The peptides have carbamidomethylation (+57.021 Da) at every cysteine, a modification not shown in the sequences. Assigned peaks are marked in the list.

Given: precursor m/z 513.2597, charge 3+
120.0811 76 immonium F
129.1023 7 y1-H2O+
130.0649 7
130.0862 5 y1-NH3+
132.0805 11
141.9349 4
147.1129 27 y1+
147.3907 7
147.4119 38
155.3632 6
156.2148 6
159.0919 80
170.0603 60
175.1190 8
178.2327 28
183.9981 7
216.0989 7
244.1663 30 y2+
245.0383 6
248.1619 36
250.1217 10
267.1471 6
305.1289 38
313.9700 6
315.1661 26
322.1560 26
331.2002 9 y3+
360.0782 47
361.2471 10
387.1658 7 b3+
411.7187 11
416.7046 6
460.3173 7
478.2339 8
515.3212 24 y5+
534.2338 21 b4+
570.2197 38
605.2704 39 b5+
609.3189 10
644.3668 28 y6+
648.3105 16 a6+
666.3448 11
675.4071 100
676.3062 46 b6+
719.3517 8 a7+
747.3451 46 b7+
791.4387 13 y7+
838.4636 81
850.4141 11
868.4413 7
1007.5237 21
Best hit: RDDFAAAFELASPK
Probability correct: 0.99
Molecular formula: C69H104N18O22 | Monoisotopic mass: 1536.7573 Da | Precursor mass error: +0.0 ppm | Protein match: RalBP1-associated Eps domain-containing protein 1 (LOC113508968, A0A7E5X5G3) | Protein positions: 491-504 | Organism: Trichoplusia ni | Precursor neutral mass: 1536.757 Da | Stretches of unproven order: R1-D3, L10-A11

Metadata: Species in the dataset: Spodoptera frugiperda and Trichoplusia ni. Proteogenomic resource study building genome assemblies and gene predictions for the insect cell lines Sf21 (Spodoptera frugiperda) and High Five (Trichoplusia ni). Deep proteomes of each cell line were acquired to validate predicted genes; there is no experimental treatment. Recorded for this sample: strain: High Five; material: cells; extract: tryptic peptides, high pH reversed-phase prefractionated; method: MaxQuant Andromeda peak list, HCD FTMS. Digestion protease: trypsin. Note that fragments of known charge are reported as if singly charged.